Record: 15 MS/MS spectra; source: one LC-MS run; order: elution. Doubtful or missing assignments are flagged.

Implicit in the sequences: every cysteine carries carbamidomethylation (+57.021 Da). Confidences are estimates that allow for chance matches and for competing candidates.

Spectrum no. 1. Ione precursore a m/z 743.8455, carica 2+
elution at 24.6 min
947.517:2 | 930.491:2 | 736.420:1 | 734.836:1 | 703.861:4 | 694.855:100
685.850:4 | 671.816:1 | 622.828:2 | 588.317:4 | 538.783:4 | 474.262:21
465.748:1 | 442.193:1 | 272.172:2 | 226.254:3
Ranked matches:
* SGS(+79.97)VEPGGPPGGRPR (prob. 90%)
Matched peaks:
y2 +PR: 272.17
y7: 736.42
y10 +PGG: 947.52
y10++: 474.26
y11++ +E: 538.78
y12++ +V: 588.32
y13++ +S(+79.97): 671.82
y10-NH3: 930.49
y10-NH3++: 465.75
y13-H3PO4++: 622.83
b5-H3PO4: 442.19
parent-H3PO4++: 694.86
parent-H2O++: 734.84

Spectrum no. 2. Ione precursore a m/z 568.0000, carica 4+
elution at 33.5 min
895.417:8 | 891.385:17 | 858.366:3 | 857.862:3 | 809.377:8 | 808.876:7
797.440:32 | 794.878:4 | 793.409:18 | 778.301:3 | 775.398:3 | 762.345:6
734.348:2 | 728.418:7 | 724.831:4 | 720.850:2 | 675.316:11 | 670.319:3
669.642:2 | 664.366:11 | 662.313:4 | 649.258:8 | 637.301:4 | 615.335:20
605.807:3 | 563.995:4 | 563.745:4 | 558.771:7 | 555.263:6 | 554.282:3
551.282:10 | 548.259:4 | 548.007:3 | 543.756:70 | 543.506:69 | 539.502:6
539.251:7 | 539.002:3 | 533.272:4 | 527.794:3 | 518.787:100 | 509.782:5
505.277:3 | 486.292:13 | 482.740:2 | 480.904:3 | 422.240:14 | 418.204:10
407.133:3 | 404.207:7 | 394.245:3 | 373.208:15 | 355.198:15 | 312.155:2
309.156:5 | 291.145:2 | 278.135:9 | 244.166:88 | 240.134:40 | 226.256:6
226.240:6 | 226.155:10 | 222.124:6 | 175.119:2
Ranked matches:
* FNS(+79.97)RDETEFRPSPAHNER (prob. 80%)
* FNSRDET(+79.97)EFRPSPAHNER (prob. 5%)
Matched peaks (best match):
y1 +R: 175.12
y3 +NE: 418.20
y4 +H: 555.26
y4++: 278.14
y10++: 605.81
y10+++: 404.21
y12++ +TE: 720.85
y12+++: 480.90
b14++: 857.86
b12-H3PO4++: 724.83
b14-H3PO4++: 808.88
parent-H3PO4++++: 543.51
parent-NH3++++: 563.75
parent-H3PO4++++ iso1: 543.76
parent-NH3++++ iso1: 564.00
b14-H3PO4++ iso1: 809.38
b14++ iso1: 858.37

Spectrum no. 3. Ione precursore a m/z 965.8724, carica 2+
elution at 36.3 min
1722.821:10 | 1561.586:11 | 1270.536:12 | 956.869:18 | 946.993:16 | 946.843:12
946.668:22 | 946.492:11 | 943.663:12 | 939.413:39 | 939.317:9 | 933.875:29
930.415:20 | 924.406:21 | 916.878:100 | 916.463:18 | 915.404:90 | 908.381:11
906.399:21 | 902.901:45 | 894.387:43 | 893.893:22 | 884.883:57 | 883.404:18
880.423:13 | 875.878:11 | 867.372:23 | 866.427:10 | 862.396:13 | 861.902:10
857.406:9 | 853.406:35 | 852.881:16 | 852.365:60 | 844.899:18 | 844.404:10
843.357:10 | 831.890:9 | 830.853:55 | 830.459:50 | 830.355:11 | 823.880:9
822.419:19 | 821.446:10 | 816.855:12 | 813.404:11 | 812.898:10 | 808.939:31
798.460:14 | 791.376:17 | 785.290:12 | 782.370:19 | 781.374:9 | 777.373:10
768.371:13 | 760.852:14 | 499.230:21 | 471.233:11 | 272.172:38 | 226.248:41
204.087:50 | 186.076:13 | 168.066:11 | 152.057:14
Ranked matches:
* TPYHPM(+15.99)M(+15.99)DDDGSLS(+79.97)PR (prob. 55%)
Matched peaks:
y2 +PR: 272.17
y13++: 785.29
b4: 499.23
b14-H3PO4: 1561.59
a4: 471.23
parent-H3PO4++: 916.88
parent-CH4SO++: 933.88
parent-H2O++: 956.87

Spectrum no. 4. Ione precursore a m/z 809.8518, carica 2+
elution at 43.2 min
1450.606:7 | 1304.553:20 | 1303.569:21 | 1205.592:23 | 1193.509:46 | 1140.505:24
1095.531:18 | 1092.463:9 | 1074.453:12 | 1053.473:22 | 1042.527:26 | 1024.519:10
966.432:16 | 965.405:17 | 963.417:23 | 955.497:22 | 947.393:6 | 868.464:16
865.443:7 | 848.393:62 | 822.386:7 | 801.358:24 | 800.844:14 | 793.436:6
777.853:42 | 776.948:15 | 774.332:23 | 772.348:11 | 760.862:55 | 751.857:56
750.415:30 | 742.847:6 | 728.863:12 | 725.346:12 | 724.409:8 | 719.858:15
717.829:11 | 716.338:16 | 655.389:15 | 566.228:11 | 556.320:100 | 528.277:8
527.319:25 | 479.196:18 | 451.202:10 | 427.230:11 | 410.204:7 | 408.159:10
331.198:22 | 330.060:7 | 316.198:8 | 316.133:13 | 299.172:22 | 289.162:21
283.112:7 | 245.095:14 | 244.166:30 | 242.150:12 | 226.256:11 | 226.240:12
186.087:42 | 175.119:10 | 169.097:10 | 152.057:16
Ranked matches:
* APM(+15.99)YSSGSS(+79.97)VPAVNR (prob. 98%)
Matched peaks:
y1 +R: 175.12
y2 +N: 289.16
y5 +PAV: 556.32
y6 +V: 655.39
y7 +S(+79.97): 822.39
y9 +GS: 966.43
y10 +S: 1053.47
y11 +S: 1140.51
y12 +Y: 1303.57
y13 +M(+15.99): 1450.61
y14++ +P: 774.33
b2 +AP: 169.10
b3 +M(+15.99): 316.13
b4 +Y: 479.20
b5 +S: 566.23
y7-H3PO4: 724.41
y9-H3PO4: 868.46
y10-H3PO4: 955.50
y11-H3PO4: 1042.53
y12-H3PO4: 1205.59
y14-H3PO4++: 725.35
b10-H3PO4: 965.41
a4: 451.20
parent-H3PO4++: 760.86
parent-CH4SO++: 777.85
parent-H2O++: 800.84
PM(+15.99) internal: 245.10
PM(+15.99)Y internal: 408.16

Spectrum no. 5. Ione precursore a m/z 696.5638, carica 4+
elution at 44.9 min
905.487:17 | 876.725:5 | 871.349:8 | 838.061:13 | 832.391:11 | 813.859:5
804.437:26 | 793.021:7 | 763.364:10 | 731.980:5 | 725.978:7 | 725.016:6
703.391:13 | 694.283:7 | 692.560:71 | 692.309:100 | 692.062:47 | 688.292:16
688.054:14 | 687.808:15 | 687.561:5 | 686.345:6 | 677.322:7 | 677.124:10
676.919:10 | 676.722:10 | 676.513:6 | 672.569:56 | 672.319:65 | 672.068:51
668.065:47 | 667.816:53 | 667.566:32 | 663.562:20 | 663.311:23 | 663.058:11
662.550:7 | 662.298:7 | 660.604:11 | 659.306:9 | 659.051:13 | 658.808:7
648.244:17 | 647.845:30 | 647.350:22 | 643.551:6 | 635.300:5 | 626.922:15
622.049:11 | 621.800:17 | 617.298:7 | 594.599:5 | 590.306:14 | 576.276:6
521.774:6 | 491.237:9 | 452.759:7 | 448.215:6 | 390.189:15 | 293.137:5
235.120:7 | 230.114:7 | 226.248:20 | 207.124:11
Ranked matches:
* NS(+79.97)SKDDADRETLEAEHTTLVTPHH (prob. 55%)
* NSS(+79.97)KDDADRETLEAEHTTLVTPHH (prob. 30%)
* NSSKDDADRET(+79.97)LEAEHTTLVTPHH (prob. 10%)
Matched peaks (best match):
y2 +HH: 293.14
y3 +P: 390.19
y4 +T: 491.24
y5 +V: 590.31
y6 +L: 703.39
y7 +T: 804.44
y8 +T: 905.49
y9++ +H: 521.77
b15++: 871.35
b16+++ +H: 626.92
b17+++ +T: 660.60
b18+++ +T: 694.28
b19+++ +L: 731.98
b23+++: 876.73
parent-H3PO4++++: 672.07
parent-H2O++++: 692.06
parent-NH3++++: 692.31
parent-H3PO4++++ iso1: 672.32
parent-H3PO4++++ iso2: 672.57
parent-NH3++++ iso1: 692.56

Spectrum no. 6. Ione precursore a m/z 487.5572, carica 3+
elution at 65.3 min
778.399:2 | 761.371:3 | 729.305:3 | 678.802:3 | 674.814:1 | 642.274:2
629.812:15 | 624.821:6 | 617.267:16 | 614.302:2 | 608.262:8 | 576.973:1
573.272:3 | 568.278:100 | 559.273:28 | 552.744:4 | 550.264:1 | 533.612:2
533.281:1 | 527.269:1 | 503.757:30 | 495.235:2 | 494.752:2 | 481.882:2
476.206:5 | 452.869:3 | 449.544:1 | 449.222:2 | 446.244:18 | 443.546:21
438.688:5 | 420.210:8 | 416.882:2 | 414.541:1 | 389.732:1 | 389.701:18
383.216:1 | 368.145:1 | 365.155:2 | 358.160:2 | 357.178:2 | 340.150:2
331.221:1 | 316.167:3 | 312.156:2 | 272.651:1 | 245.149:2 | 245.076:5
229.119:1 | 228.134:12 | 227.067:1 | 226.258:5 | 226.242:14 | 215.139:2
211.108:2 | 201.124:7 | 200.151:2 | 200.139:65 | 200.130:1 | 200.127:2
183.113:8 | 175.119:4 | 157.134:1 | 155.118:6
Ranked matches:
* NIEDIFSS(+79.97)GSRR (prob. 55%)
* NIEDIFSSGS(+79.97)RR (prob. 35%)
* NIEDIFS(+79.97)SGSRR (prob. 5%)
Matched peaks (best match):
y1 +R: 175.12
y2 +R: 331.22
y5 +S(+79.97)GS: 642.27
y6 +S: 729.31
y6++: 365.16
y7++ +F: 438.69
y8++ +I: 495.24
y9++ +D: 552.74
y10++ +E: 617.27
y11+++ +I: 449.54
b2 +NI: 228.13
b3 +E: 357.18
y5-H3PO4++: 272.65
y6-H3PO4++: 316.17
y7-H3PO4: 778.40
y7-H3PO4++: 389.70
y8-H3PO4++: 446.24
y9-H3PO4++: 503.76
y10-H3PO4++: 568.28
y10-H2O++: 608.26
y11-H3PO4++: 624.82
b2-NH3: 211.11
b3-NH3: 340.15
a2: 200.14
parent-NH3+++: 481.88
DI-CO internal: 201.12
ED-H2O internal: 227.07
DI internal: 229.12
ED internal: 245.08
IED internal: 358.16

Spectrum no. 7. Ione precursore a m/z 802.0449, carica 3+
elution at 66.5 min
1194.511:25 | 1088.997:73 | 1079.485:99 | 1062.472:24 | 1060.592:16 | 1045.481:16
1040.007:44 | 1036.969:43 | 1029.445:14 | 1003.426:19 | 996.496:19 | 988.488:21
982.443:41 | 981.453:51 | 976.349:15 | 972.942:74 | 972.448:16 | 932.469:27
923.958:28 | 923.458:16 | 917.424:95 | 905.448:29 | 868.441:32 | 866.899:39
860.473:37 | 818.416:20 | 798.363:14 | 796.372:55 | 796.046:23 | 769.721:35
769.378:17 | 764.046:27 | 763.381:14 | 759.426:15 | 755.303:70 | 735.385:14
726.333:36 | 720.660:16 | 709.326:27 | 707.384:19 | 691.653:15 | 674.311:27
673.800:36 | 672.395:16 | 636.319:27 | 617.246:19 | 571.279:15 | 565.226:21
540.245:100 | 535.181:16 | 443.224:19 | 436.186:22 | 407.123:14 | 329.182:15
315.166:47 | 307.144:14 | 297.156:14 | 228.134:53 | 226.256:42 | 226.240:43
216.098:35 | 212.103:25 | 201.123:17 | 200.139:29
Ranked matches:
* GGISQQTSDLASQKS(+79.97)ESGLQFR (prob. 50%)
* GGISQQTSDLASQKSES(+79.97)GLQFR (prob. 20%)
* GGISQQTSDLAS(+79.97)QKSESGLQFR (prob. 15%)
Matched peaks (best match):
y6: 707.38
y8 +S(+79.97)E: 1003.43
y12++: 709.33
y15++ +SDL: 866.90
y16++ +T: 917.42
y17++ +Q: 981.45
y18++ +Q: 1045.48
y19++ +S: 1089.00
y19+++: 726.33
b3 +GGI: 228.13
b4 +S: 315.17
b5 +Q: 443.22
b6 +Q: 571.28
y7-H2O: 818.42
y8-H3PO4: 905.45
y16-H3PO4++: 868.44
y17-H3PO4++: 932.47
y17-H2O++: 972.45
y17-NH3++: 972.94
y18-H3PO4++: 996.50
y18-NH3++: 1036.97
y19-H3PO4++: 1040.01
b4-H2O: 297.16
a3: 200.14
parent-H3PO4+++: 769.38
parent-H2O+++: 796.05
parent-NH3+++: 796.37
IS internal: 201.12
SQ internal: 216.10
ISQ internal: 329.18

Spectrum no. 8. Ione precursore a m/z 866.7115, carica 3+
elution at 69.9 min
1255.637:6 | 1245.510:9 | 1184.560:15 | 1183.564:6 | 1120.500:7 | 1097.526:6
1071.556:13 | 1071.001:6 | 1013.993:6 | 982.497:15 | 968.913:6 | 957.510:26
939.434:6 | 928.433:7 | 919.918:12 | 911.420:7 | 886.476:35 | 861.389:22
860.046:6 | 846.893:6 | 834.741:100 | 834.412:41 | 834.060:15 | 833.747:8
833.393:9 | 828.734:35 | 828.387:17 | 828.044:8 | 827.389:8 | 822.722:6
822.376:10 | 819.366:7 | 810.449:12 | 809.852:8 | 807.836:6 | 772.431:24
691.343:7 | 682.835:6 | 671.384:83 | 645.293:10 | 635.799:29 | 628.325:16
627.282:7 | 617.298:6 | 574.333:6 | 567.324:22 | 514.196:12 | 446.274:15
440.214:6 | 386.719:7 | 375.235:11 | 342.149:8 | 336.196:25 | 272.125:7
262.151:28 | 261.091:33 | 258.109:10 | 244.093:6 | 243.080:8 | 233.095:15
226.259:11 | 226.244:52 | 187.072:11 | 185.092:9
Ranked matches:
* EMVDGIDNSGTGS(+79.97)PSNANTPQALSR (prob. 85%)
* EMVDGIDNSGT(+79.97)GSPSNANTPQALSR (prob. 5%)
* EMVDGIDNS(+79.97)GTGSPSNANTPQALSR (prob. 5%)
Matched peaks (best match):
y2 +SR: 262.15
y3 +L: 375.24
y4 +A: 446.27
y5 +Q: 574.33
y6 +P: 671.38
y6++: 336.20
y7 +T: 772.43
y7++: 386.72
y8 +N: 886.48
y9 +A: 957.51
y10 +N: 1071.56
y12 +PS: 1255.64
y12++: 628.33
y16++: 819.37
y18++ +NS: 919.92
b2 +EM: 261.09
b6: 645.29
y14-H3PO4++: 691.34
y19-H3PO4++: 928.43
y19-NH3++: 968.91
y22-H3PO4++: 1071.00
b2-H2O: 243.08
b3-H2O: 342.15
b5-H2O: 514.20
b6-H2O: 627.28
b13-H3PO4: 1245.51
a2: 233.10
a6: 617.30
parent-H3PO4+++: 834.06
PS internal: 185.09
VDG internal: 272.13

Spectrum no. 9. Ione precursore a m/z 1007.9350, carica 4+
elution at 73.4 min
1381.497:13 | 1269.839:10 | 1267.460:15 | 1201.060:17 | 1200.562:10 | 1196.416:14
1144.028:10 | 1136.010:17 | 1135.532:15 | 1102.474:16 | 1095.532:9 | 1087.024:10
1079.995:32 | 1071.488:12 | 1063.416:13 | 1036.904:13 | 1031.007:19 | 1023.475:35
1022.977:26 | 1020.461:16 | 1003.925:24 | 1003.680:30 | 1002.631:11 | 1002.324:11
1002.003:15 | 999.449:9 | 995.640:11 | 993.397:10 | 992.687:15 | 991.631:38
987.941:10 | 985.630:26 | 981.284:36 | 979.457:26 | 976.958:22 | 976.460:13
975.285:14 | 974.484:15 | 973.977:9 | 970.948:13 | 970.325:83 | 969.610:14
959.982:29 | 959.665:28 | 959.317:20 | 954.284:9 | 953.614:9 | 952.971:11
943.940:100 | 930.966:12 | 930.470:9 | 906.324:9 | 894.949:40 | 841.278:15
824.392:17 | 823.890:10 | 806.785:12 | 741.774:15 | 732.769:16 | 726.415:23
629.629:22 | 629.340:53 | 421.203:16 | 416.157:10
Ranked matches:
* DHYDM(+15.99)YEPEANTM(+15.99)LQNSAPGS(+79.97)PFHPAGSRSPPPYR (prob. 55%)
* DHYDM(+15.99)YEPEANTM(+15.99)LQNSAPGSPFHPAGSRS(+79.97)PPPYR (prob. 30%)
Matched peaks (best match):
y5: 629.34
y17++: 943.94
y17+++: 629.63
y18++ +A: 979.46
y19++ +S: 1022.98
y20++ +N: 1080.00
y21++ +Q: 1144.03
y22++ +L: 1200.56
y28+++: 1020.46
b3 +DHY: 416.16
b6 +DM(+15.99)Y: 841.28
b7 +E: 970.33
b9 +PE: 1196.42
b10 +A: 1267.46
b11 +N: 1381.50
b12++ +T: 741.77
y17-H3PO4++: 894.95
y18-H3PO4++: 930.47
y18-NH3++: 970.95
y19-H3PO4++: 973.98
y20-H3PO4++: 1031.01
y20-NH3++: 1071.49
b7-CH4SO: 906.32
b12-H2O++: 732.77
b13-NH3++: 806.79
b18-NH3++: 1063.42
parent-NH3++++: 1003.68
y18-H3PO4++ iso1: 930.97
y19-H3PO4++ iso1: 974.48
parent-NH3++++ iso1: 1003.93
y19++ iso1: 1023.48
y22++ iso1: 1201.06

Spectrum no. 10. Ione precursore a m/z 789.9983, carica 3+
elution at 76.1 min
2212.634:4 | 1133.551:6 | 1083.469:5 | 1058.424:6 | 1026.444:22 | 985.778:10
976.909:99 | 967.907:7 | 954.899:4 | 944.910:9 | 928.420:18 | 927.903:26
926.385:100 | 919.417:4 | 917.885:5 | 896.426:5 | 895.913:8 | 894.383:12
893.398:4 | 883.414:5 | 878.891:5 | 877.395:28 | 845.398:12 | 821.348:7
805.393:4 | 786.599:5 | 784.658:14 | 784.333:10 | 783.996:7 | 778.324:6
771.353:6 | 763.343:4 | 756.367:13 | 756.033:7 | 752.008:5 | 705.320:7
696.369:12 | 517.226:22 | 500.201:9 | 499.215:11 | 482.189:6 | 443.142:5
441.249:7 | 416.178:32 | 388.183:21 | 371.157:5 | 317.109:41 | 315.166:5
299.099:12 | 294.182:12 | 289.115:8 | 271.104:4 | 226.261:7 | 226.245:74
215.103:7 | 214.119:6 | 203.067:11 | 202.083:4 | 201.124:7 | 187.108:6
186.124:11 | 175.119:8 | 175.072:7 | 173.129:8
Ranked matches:
* DSNVTPDDDVSGM(+15.99)RS(+79.97)PSAFFK (prob. 80%)
* DSNVTPDDDVS(+79.97)GM(+15.99)RSPSAFFK (prob. 15%)
Matched peaks (best match):
y2 +FK: 294.18
y3 +F: 441.25
y6 +PSA: 696.37
y12++: 705.32
y16++: 926.39
y17++ +T: 976.91
y18++ +V: 1026.44
y19++ +N: 1083.47
b2 +DS: 203.07
b3 +N: 317.11
b4 +V: 416.18
b5 +T: 517.23
b10: 1058.42
y14-H3PO4++: 771.35
y16-H3PO4++: 877.40
y16-CH4SO++: 894.38
y17-CH4SO++: 944.91
y17-H2O++: 967.91
b3-H2O: 299.10
b5-H2O: 499.22
b5-NH3: 500.20
a2: 175.07
a3: 289.12
a4: 388.18
parent-H2O+++: 784.00
VT-CO internal: 173.13
NV-CO internal: 186.12
VS internal: 187.11
VT internal: 201.12
SN internal: 202.08
NV internal: 214.12
DV internal: 215.10
NVT internal: 315.17
PDDD internal: 443.14
parent-H2O+++ iso1: 784.33

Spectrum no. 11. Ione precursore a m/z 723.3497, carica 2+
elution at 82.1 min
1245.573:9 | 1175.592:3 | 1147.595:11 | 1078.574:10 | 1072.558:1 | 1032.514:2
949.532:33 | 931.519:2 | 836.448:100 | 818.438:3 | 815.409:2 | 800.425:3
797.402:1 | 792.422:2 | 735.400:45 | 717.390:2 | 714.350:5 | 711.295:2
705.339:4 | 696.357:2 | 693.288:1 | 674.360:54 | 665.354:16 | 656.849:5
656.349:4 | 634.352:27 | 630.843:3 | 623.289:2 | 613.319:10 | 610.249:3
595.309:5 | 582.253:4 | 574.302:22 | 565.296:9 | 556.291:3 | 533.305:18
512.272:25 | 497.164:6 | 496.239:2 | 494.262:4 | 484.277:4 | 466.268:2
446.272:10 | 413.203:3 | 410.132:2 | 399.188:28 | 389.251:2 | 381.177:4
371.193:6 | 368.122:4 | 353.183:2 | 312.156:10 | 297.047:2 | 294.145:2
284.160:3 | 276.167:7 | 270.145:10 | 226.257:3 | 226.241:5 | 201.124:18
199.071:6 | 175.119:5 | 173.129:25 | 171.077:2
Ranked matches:
* SLS(+79.97)ELTTTSGLTR (prob. 99%)
Matched peaks:
y1 +R: 175.12
y2 +T: 276.17
y3 +L: 389.25
y4 +G: 446.27
y5 +S: 533.31
y6 +T: 634.35
y7 +T: 735.40
y8 +T: 836.45
y9 +L: 949.53
y10 +E: 1078.57
y11 +S(+79.97): 1245.57
y11++: 623.29
b2 +SL: 201.12
b3 +S(+79.97): 368.12
b4 +E: 497.16
b5 +L: 610.25
b6 +T: 711.30
y7-H2O: 717.39
y8-H2O: 818.44
y9-H2O: 931.52
y9-H2O++: 466.27
y11-H3PO4: 1147.60
y11-H3PO4++: 574.30
y12-H3PO4++: 630.84
b3-H3PO4: 270.15
b4-H3PO4: 399.19
b5-H3PO4: 512.27
b6-H3PO4: 613.32
b6-H2O: 693.29
b8-H3PO4: 815.41
b11-H3PO4: 1072.56
a2: 173.13
a5: 582.25
parent-H3PO4++: 674.36
S(+79.97)E internal: 297.05
LS(+79.97)E internal: 410.13

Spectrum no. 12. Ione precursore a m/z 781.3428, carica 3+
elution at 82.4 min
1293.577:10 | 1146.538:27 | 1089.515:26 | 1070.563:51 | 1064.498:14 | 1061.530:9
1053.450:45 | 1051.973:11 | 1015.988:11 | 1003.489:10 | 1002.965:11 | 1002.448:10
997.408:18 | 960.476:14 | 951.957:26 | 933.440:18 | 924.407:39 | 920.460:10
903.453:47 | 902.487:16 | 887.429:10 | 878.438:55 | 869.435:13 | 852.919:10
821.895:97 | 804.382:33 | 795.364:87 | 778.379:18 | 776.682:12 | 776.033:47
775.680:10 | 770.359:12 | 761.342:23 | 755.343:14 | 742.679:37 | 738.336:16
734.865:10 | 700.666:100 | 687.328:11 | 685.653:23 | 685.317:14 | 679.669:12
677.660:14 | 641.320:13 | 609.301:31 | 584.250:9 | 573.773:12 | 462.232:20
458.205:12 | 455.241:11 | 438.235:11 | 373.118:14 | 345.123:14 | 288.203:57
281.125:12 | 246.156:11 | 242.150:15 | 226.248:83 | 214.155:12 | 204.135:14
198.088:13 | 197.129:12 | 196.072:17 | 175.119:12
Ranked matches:
* GS(+79.97)SQM(+15.99)ISSSSSHPAWALEDLR (prob. 55%)
* GSS(+79.97)QM(+15.99)ISSSSSHPAWALEDLR (prob. 45%)
Matched peaks (best match):
y1 +R: 175.12
y2 +L: 288.20
y9: 1070.56
y13++: 734.87
y14++ +S: 778.38
y15++ +S: 821.90
y16++ +I: 878.44
y17++ +M(+15.99): 951.96
y18++ +Q: 1015.99
y18+++: 677.66
y16-H2O++: 869.44

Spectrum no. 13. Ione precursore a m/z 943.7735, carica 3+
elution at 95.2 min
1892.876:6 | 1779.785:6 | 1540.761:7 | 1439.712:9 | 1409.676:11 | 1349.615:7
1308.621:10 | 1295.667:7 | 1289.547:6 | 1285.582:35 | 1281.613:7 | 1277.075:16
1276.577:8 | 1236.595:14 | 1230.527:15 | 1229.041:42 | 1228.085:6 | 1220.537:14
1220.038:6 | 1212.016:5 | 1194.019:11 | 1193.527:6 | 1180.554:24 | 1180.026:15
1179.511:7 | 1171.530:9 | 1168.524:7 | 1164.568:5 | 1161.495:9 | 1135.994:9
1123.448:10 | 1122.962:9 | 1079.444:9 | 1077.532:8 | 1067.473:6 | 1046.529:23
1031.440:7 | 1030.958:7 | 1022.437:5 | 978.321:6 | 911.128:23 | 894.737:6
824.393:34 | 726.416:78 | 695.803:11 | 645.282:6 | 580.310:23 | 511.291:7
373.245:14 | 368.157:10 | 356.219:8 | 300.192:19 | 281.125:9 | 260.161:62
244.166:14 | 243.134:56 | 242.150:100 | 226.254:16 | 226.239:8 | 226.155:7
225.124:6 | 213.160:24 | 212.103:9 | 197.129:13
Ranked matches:
* LVSPNS(+79.97)PGSNQQTGSSSSQHPDLALQL (prob. 90%)
* LVSPNSPGS(+79.97)NQQTGSSSSQHPDLALQL (prob. 5%)
Matched peaks (best match):
y2 +QL: 260.16
y3 +L: 373.25
y12: 1295.67
y14 +GS: 1439.71
y15 +T: 1540.76
b2 +LV: 213.16
b3 +S: 300.19
b5 +PN: 511.29
b11: 1161.50
b12 +Q: 1289.55
b23++: 1193.53
b24++ +A: 1229.04
b25++ +L: 1285.58
b26++ +Q: 1349.62
y2-H2O: 242.15
y2-NH3: 243.13
y3-NH3: 356.22
b6-H3PO4: 580.31
b24-H2O++: 1220.04
b24-NH3++: 1220.54
b25-H3PO4++: 1236.60
b25-H2O++: 1276.58
b25-NH3++: 1277.08
PN internal: 212.10
b23++ iso1: 1194.02

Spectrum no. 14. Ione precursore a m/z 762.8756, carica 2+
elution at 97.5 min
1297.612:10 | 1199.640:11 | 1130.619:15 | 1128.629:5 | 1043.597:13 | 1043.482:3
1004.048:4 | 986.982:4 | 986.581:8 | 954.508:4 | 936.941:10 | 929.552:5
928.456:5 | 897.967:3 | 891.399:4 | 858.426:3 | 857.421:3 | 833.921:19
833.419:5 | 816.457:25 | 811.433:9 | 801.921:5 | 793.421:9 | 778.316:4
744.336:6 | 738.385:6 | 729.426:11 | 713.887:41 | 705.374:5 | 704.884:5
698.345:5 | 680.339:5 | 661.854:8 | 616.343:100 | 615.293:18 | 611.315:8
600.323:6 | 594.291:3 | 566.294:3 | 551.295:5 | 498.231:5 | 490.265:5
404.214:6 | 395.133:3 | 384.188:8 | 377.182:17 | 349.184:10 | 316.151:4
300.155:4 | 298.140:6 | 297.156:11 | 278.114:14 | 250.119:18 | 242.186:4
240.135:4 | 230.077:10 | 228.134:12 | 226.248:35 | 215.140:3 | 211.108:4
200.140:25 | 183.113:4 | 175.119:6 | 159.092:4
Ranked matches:
* NIS(+79.97)SGGLSIPGLSSR (prob. 99%)
Matched peaks:
y1 +R: 175.12
y3 +SS: 349.18
y6 +PGL: 616.34
y7 +I: 729.43
y8 +S: 816.46
y9 +L: 929.55
y11 +GG: 1043.60
y12 +S: 1130.62
y13 +S(+79.97): 1297.61
b2 +NI: 228.13
b3 +S(+79.97): 395.13
y13-H3PO4: 1199.64
y13-H3PO4++: 600.32
b2-NH3: 211.11
b3-H3PO4: 297.16
b4-H3PO4: 384.19
b6-H3PO4: 498.23
b7-H3PO4: 611.32
b8-H3PO4: 698.35
b8-H2O: 778.32
b9-H3PO4: 811.43
b9-H2O: 891.40
a2: 200.14
parent-H3PO4++: 713.89

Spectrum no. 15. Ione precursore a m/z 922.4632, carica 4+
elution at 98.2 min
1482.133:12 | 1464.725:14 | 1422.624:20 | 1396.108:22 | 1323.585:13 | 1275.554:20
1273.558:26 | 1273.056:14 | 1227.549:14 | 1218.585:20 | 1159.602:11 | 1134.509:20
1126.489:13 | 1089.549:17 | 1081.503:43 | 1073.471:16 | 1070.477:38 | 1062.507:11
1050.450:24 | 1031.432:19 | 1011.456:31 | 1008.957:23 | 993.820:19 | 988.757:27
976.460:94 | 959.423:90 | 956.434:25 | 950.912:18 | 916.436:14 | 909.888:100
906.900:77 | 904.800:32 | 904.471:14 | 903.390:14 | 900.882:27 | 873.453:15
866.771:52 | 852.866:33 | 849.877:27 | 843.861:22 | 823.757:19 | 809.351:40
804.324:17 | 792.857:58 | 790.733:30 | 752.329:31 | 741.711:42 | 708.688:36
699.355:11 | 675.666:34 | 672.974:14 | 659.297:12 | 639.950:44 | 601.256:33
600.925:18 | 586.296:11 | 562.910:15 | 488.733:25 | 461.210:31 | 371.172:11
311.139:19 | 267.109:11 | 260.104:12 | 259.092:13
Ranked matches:
* HEGSVATIGITAHAQDHLGEVVFVELPEDNTSVSK (prob. 60%)
Matched peaks:
y9: 976.46
y9++: 488.73
y10 +L: 1089.55
y11 +E: 1218.59
y13 +FV: 1464.73
b2 +HE: 267.11
b20+++: 675.67
b21+++ +V: 708.69
b22+++ +V: 741.71
b23+++ +F: 790.73
b24+++ +V: 823.76
b25+++ +E: 866.77
b26+++ +L: 904.47
b26+++ iso1: 904.80

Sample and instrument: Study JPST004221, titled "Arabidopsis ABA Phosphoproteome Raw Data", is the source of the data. Organism: Arabidopsis thaliana. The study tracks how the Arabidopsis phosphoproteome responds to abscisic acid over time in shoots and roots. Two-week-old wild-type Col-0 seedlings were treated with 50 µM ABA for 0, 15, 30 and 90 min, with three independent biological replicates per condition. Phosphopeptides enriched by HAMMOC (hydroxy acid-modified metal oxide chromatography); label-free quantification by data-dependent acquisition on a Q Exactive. Sample details: strain: Col-0; genotype: wild type; material: shoot; treatment: abscisic acid (ABA); dose: 50 µM; time: 90 min; extract: phosphopeptide enrichment (HAMMOC). Proteolytic enzyme: trypsin. Data were collected with HCD fragmentation on Q Exactive.